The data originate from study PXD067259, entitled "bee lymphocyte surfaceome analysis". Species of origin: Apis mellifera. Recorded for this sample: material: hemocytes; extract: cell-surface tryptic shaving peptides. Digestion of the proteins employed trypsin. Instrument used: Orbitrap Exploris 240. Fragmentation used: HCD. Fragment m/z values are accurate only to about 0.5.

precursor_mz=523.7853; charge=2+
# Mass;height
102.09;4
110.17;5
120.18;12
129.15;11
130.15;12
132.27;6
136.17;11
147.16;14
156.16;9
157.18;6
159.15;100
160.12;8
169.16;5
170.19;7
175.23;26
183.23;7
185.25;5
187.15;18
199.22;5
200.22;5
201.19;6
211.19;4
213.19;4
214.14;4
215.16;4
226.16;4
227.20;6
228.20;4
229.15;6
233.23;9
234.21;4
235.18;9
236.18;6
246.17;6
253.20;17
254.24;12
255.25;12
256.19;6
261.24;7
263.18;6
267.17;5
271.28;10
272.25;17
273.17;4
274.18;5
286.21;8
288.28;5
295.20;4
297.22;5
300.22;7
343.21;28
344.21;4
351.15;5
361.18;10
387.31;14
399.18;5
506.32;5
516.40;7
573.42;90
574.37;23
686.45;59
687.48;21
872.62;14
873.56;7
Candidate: SSWLGEVIR
Est. probability: 99%
Elemental formula: C47H75N13O14
Matched intensity: 55%
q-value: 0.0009
Protein match: Acetyltransferase component of pyruvate dehydrogenase complex (LOC100576646, A0A7M7MQF4)
Protein positions: 352-360
Taxon: Apis mellifera
Neutral mass: 1045.556 Da
Specificity: one end was not made by the enzyme
Residues whose order the peaks leave open: I8-R9
Fragment annotation:
* 288.28 = y2
* 387.31 = y3
* 516.40 = y4
* 573.42 = y5
* 686.45 = y6
* 872.62 = y7
* 361.18 = b3
* 271.28 = y2-NH3
* 343.21 = b3-H2O
* 147.16 = a2
* 175.23 = y1 or b2
* 159.15 = W immonium
* 574.37 = y5 isotope
* 687.48 = y6 isotope
* 873.56 = y7 isotope